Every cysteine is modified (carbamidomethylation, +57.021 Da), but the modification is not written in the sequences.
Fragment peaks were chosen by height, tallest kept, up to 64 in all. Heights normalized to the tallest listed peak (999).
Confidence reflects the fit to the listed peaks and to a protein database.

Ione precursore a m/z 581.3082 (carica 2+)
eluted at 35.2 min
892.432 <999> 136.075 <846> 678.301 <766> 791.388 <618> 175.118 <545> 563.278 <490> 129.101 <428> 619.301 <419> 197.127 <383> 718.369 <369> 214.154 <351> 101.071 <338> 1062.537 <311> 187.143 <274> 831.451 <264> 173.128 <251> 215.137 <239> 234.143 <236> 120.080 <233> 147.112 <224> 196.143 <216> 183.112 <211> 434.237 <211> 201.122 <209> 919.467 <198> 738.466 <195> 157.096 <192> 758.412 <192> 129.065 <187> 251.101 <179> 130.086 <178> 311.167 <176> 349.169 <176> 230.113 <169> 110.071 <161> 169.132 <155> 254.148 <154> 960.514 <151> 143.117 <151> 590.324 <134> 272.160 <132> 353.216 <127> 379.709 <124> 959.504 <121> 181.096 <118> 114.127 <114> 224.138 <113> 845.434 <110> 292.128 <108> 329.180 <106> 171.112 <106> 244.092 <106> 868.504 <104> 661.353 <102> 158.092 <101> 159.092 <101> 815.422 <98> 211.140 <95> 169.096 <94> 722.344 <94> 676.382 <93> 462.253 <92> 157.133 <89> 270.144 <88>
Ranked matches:
#1 VGITLDEATSR (prob. 99%)
PTMs: none; Calculated monoisotopic mass: 1160.6037 Da; Precursor mass error: -1.6 ppm; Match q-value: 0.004; Precursor neutral mass: 1160.602 Da; Peptide ends: one end was not made by the enzyme; Order not shown by the fragments: A8-S10
Matched peaks:
a2: 129.101
b2: 157.096
y1-NH3: 158.092
y1: 175.118
internal GIT-H2O: 254.148
internal GIT: 272.160
b4-H2O: 353.216
y4: 434.237
y5: 563.278
y6: 678.301
y7: 791.388
y8: 892.432
y10: 1062.537

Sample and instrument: Protease: trypsin. Instrument: Q Exactive HF-X.